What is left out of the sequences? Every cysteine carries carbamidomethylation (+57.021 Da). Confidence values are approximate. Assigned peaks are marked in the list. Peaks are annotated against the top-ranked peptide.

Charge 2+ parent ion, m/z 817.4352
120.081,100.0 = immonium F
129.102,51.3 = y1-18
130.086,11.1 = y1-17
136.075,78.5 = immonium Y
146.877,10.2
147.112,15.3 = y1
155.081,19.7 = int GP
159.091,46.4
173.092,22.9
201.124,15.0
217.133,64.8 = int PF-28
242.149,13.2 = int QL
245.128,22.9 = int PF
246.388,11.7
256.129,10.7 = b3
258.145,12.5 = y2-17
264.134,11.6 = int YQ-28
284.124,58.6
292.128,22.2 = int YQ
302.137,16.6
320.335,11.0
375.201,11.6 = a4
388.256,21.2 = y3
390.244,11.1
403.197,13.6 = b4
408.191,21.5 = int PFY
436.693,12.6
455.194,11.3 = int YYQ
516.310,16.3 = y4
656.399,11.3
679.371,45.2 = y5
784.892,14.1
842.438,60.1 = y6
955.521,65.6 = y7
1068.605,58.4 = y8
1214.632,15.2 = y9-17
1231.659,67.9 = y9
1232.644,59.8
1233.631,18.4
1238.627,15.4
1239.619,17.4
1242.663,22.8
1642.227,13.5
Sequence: TGPFYLLYYQLQK (99%)
Modified residues: none; Precursor error: +0.4 ppm; Share of listed intensity explained: 68%; Bonds covered: 9 of 12; Protein: Cleavage and polyadenylation specificity factor subunit 3 (Cpsf3, Q9QXK7); Protein's organism: Mus musculus; Precursor neutral mass: 1632.856 Da; Peptide ends: one end was not made by the enzyme; Residues the ladder does not order: T1-P3, L11-Q12

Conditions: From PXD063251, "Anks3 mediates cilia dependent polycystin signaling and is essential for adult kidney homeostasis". The material is from Mus musculus. Sample conditions: strain: Pkd1 flox/flox; Pax8rtTA; TetOCre; material: primary kidney cell culture; extract: anti-Anks3 immunoprecipitate, 75 kDa gel band. The digest was prepared with trypsin. Analysis was carried out on Q Exactive Plus.